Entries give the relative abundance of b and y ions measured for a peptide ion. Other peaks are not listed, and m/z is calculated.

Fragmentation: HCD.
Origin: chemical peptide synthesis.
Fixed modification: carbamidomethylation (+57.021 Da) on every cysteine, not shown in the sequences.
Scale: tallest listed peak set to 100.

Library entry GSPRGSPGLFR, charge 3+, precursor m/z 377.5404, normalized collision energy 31
145.061 12 b2
175.119 19 y1
199.611 2 b4(2+)
295.176 12 y5(2+)
322.187 25 y2
398.215 14 b4
435.271 16 y3
445.254 4 y8(2+)
455.236 5 b5
492.293 50 y4
493.780 100 y9(2+)
542.268 15 b6
589.346 19 y5
639.321 1 b7
676.378 1 y6
696.342 9 b8
733.399 11 y7

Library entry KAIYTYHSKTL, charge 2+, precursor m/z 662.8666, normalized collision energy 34
200.139 54 b2
233.150 60 y2
313.223 54 b3
361.245 29 y3
439.232 11 b7(2+)
448.277 34 y4
476.287 26 b4
506.759 14 y8(2+)
546.795 60 b9(2+)
585.336 60 y5
597.319 57 b10(2+)
740.398 20 b6
748.399 37 y6
849.446 63 y7
877.457 49 b7
964.489 54 b8
1012.510 100 y8
1092.584 14 b9
1125.594 66 y9
1196.631 54 y10

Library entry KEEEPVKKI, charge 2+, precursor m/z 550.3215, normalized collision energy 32
132.102 4 y1
258.145 12 b2
260.197 81 y2
387.187 12 b3
388.292 23 y3
484.774 65 b8(2+)
516.230 25 b4
584.413 38 y5
712.351 46 b6
840.446 100 b7
842.498 25 y7
971.541 44 y8

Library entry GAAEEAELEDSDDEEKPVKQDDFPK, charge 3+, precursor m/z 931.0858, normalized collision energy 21
329.146 33 b4
458.188 33 b5
529.225 33 b6
658.268 33 b7
771.352 33 b8
946.431 67 y16(2+)
1010.953 100 y17(2+)
1067.495 100 y18(2+)
1132.016 100 y19(2+)
1167.535 100 y20(2+)
1232.056 67 y21(2+)

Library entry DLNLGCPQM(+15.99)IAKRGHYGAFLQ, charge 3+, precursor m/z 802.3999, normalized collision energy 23
147.076 23 y1
229.118 22 b2
260.160 10 y2
343.161 53 b3
407.229 1 y3
456.245 12 b4
513.267 4 b5
624.336 1 y11(2+)
673.297 4 b6
698.351 1 y6
854.424 1 b15(2+)
866.951 40 y15(2+)
935.956 1 b16(2+)
946.967 17 y16(2+)
975.477 100 y17(2+)
999.985 6 b18(2+)
1032.019 27 y18(2+)
1073.520 11 b19(2+)
1089.041 24 y19(2+)
1130.062 14 b20(2+)

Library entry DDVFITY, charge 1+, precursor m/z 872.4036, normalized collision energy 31
182.081 2 y1
231.061 9 b2
283.129 11 y2
330.130 100 b3
477.198 25 b4
590.282 3 b5
691.330 1 b6

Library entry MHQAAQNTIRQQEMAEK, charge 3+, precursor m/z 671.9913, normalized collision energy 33
147.113 18 y1
269.107 100 b2
276.155 10 y2
347.193 9 y3
397.165 20 b3
468.202 4 b4
478.233 8 y4
539.240 2 b5
566.793 1 y9(2+)
607.276 3 y5
640.320 2 b11(2+)
667.298 2 b6
674.338 2 y11(2+)
704.349 3 b12(2+)
735.334 1 y6
738.367 5 y12(2+)
768.870 12 b13(2+)
773.886 18 y13(2+)
809.404 47 y14(2+)
834.391 3 b14(2+)
863.393 1 y7
869.909 5 b15(2+)
873.434 69 y15(2+)
934.431 3 b16(2+)
941.963 8 y16(2+)
1019.494 2 y8
1546.764 1 y13

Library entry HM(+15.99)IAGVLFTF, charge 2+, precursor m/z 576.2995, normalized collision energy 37
166.086 100 y1
267.134 58 y2
285.102 25 b2
398.186 7 b3
469.223 11 b4
526.244 22 b5
625.313 75 b6
738.397 57 b7
885.465 9 b8
986.513 6 b9

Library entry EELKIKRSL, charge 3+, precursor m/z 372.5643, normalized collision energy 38
132.102 3 y1
219.134 2 y2
252.169 4 y4(2+)
308.711 3 y5(2+)
372.758 15 y6(2+)
375.235 20 y3
429.300 3 y7(2+)
449.279 2 b7(2+)
492.795 2 b8(2+)
503.330 100 y4
616.414 71 y5
744.509 16 y6

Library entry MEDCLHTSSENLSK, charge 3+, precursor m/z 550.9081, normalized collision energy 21
147.113 2 y1
234.145 2 y2
261.090 22 b2
376.117 2 b3
393.649 3 b6(2+)
444.173 3 b7(2+)
501.746 3 y9(2+)
558.288 2 y10(2+)
638.304 7 y11(2+)
677.346 2 y6
695.817 100 y12(2+)
760.338 89 y13(2+)
764.378 3 y7
865.426 4 y8
1002.485 1 y9